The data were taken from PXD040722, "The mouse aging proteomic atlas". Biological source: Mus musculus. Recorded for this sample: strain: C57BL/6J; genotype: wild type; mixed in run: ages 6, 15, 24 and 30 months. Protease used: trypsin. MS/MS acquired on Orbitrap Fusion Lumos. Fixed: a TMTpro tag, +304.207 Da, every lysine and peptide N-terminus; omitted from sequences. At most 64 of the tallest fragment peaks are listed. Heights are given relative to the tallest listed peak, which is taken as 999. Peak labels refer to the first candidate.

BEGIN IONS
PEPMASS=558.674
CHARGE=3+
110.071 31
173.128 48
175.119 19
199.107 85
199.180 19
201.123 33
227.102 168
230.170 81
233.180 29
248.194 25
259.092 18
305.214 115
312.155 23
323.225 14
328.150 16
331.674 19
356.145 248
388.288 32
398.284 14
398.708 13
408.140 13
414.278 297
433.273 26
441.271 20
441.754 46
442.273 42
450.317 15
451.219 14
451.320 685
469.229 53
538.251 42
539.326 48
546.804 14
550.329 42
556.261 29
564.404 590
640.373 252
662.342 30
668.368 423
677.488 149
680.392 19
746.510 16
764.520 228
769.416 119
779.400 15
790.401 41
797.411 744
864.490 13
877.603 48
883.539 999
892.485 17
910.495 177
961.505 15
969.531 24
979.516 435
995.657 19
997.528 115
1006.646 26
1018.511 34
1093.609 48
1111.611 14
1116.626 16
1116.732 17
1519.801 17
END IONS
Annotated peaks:
| m/z | ion |
|---|---|
| 110.07 | H immonium |
| 173.13 | LS-CO internal |
| 199.11 | PE-CO internal |
| 201.12 | LS internal |
| 227.10 | PE internal |
| 259.09 | EE internal |
| 305.21 | tag ion |
| 356.15 | PEE internal |
| 414.28 | a(1) |
| 442.27 | b(1) |
| 451.32 | y(1) |
| 469.23 | PEEL internal |
| 539.33 | b(2) |
| 546.80 | b(7)-H2O++ |
| 556.26 | PEELS internal |
| 564.40 | y(2) |
| 640.37 | a(3) |
| 668.37 | b(3) |
| 677.49 | y(3) |
| 746.51 | y(4)-H2O |
| 764.52 | y(4) |
| 769.42 | a(4) |
| 779.40 | b(4)-H2O |
| 797.41 | b(4) |
| 877.60 | y(5) |
| 892.49 | b(5)-H2O |
| 910.50 | b(5) |
| 969.53 | a(6) |
| 979.52 | b(6)-H2O |
| 997.53 | b(6) |
| 1006.65 | y(6) |
Rank 1: HPEELSLLK, 99%
Modifications: only the fixed ones
Calculated mass: 1673.0009 Da
Intensity explained: 75%
Source protein: Fermitin family homolog 2 (Fermt2, Q8CIB5)